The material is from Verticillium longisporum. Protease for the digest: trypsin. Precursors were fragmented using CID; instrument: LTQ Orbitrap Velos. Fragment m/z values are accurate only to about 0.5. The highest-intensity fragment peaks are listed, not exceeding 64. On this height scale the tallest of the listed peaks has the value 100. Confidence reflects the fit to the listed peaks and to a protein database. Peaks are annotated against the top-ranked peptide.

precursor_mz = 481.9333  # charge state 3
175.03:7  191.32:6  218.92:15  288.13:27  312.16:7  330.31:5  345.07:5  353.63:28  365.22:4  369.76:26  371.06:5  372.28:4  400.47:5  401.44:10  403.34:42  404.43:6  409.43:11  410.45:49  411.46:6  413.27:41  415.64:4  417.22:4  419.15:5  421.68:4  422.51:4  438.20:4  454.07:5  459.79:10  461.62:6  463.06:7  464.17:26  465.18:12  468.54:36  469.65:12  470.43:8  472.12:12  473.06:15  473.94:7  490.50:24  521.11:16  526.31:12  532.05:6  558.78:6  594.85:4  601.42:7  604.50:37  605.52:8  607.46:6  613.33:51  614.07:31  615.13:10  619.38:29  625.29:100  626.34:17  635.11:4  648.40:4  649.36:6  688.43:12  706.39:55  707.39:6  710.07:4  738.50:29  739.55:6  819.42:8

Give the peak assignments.
403.34	y3
619.38	y5
706.39	y6
353.63	y6^2
819.42	y7
410.45	y7^2
459.79	y8^2
613.33	y11^2
526.31	b5
625.29	b6
738.50	b7
369.76	b7^2
601.42	y5-H2O
401.44	y7-H2O^2
604.50	y11-H2O^2
288.13	y2 or a3
413.27	b4 or b8^2
626.34	b6 M+1
707.39	y6 M+1
739.55	b7 M+1

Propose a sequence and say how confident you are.
FAPPLVISESDLR (prob. 0.99)

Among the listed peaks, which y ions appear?
y3, y5, y6, y7, y8 and y11.

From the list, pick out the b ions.
b5, b6 and b7.